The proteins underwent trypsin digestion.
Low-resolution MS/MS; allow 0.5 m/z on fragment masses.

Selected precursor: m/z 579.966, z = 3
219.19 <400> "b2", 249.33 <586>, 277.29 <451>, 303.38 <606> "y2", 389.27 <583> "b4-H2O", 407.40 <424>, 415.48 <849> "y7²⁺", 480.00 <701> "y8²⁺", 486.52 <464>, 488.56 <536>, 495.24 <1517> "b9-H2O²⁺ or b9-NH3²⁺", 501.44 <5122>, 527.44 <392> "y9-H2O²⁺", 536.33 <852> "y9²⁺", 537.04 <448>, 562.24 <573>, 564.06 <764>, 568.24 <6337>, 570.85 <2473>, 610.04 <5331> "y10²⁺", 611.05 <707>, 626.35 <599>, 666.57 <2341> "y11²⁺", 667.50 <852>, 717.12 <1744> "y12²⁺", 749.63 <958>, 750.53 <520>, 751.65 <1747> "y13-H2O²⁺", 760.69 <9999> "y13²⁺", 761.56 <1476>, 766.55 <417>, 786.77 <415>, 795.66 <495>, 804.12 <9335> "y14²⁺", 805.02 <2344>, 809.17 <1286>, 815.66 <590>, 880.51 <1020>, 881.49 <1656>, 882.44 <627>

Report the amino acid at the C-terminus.
R = arginine.

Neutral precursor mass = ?
(m/z − 1.00728) × 3 = 1736.876 Da.

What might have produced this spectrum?
#1 MSSTLFLEPVSQDKR [near certain]

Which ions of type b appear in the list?
b2.